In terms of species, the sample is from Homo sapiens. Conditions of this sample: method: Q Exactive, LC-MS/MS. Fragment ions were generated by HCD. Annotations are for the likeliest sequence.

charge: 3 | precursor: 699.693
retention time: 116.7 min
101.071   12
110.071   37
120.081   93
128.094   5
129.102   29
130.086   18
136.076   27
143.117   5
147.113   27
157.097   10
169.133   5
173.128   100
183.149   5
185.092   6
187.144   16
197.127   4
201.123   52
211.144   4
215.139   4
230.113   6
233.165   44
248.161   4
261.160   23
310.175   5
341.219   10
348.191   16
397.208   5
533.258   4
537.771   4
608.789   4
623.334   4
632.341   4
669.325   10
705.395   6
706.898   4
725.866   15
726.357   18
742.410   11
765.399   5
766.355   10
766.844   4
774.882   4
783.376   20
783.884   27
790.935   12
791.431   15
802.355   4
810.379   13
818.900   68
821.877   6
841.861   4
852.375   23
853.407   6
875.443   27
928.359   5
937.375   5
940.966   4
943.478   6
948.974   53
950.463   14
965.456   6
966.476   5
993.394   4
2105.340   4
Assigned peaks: {"147.113": "y(1) +K", "310.175": "y(2) +Y", "397.208": "y(3) +S", "669.325": "y(11)^2+", "725.866": "y(12)^2+ +I", "783.376": "y(13)^2+ +D", "818.900": "y(14)^2+ +A", "875.443": "y(15)^2+ +L", "948.974": "y(16)^2+ +F", "201.123": "b(2) +SI", "348.191": "b(3) +F", "129.102": "y(1)-18", "130.086": "y(1)-17", "810.379": "y(14)-17^2+", "742.410": "b(7)-18", "173.128": "a(2)", "233.165": "int IF-28", "261.160": "int IF", "101.071": "imm(Q)", "120.081": "imm(F)", "136.076": "imm(Y)", "783.884": "y(13)^2+ isotope"}
Likeliest peptide: SIFLADINQERGINESYK
Estimated confidence: 99%
Other possibilities: nothing close
Modifications: none; Formula: C92H145N25O31; Protein: Palmitoyl-protein thioesterase 1 (PPT1, P50897); Precursor neutral mass: 2096.057 Da; Order not shown by the fragments: S1-I2, N8-E15